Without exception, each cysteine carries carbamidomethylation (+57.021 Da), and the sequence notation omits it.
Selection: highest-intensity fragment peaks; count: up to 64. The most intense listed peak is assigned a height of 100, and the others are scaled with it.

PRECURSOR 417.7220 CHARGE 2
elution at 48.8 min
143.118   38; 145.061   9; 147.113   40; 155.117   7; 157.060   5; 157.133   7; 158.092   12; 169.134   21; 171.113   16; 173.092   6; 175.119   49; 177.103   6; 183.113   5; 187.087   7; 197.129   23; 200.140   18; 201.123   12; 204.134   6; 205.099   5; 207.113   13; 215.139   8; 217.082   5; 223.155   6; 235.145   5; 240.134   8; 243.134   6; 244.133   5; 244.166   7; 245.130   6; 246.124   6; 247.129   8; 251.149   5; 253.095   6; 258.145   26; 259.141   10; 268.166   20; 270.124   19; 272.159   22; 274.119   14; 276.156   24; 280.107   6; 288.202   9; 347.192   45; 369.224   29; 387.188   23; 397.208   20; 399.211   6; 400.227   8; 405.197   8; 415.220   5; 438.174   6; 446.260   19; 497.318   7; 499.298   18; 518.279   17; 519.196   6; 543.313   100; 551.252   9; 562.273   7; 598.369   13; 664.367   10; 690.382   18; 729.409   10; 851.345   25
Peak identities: 145.061 [b(2)], 147.113 [y(1)], 258.145 [y(2)-H2O], 268.166 [internal-PVA], 272.159 [y(5)^2], 274.119 [b(3)-H2O], 276.156 [y(2)], 347.192 [y(3)], 397.208 [internal-PVAE], 446.260 [y(4)], 543.313 [y(5)], 690.382 [y(6)]
Top candidate: GSFPVAEK, probability 0.99
Modified residues: none
Chemical formula: C38H59N9O12
Calculated monoisotopic mass: 833.4283 Da
Precursor error: +1.4 ppm
Matched intensity: 38%
Measured neutral mass: 833.429 Da
Stretches of unproven order: G1-S2

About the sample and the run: This one is from Rattus norvegicus. The sample: strain: Sprague-Dawley; material: liver; treatment: none (standard diet alone); dose: 0 mg/kg body weight; medium: standard diet; time: 12 weeks. Proteins were subjected to digestion with trypsin. Fragmentation by HCD; spectra measured on Q Exactive.